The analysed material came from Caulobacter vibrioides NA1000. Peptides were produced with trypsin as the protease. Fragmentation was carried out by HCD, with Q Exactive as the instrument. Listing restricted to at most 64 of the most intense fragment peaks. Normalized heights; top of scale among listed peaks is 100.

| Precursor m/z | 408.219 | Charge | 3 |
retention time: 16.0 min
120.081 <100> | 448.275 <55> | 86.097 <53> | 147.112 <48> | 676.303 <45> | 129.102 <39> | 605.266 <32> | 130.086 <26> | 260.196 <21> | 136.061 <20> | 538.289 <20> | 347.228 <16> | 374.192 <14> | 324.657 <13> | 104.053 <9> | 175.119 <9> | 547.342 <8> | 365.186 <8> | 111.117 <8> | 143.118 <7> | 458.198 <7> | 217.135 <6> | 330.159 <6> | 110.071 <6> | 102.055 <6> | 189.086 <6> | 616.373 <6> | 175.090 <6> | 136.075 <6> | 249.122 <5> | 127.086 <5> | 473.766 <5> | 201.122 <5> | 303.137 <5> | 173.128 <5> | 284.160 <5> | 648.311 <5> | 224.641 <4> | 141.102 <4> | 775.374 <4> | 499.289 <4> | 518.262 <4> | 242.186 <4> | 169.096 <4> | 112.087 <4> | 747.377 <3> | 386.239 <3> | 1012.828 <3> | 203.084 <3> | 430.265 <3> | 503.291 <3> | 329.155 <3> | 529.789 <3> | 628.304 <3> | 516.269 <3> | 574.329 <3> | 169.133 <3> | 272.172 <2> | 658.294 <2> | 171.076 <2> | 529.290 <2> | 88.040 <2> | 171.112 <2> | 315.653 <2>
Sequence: FERGDAVTSLK (99%)
Mods: none
Formula: C53H87N15O18
Bonds covered: 8 of 10
Taxon: Caulobacter vibrioides
Observed mass: 1221.635 Da
Order not shown by the fragments: R3-D5
Labelled peaks:
147.11 y1
260.20 y2
347.23 y3
448.28 y4
224.64 y4++
547.34 y5
473.77 y9++
538.29 y10++
605.27 b5
303.14 b5++
676.30 b6
775.37 b7
129.10 y1-H2O
130.09 y1-NH3
242.19 y2-H2O
430.27 y4-H2O
658.29 b6-H2O
249.12 a2
648.31 a6
747.38 a7
143.12 AV-CO internal
171.08 TS-H2O internal
171.11 AV internal
173.13 VT-CO internal
189.09 TS internal
201.12 VT internal
329.16 RGD internal
458.20 ERGD internal
86.10 imm. L/I
88.04 imm. D
102.06 imm. E
112.09 imm. R-NH3
120.08 imm. F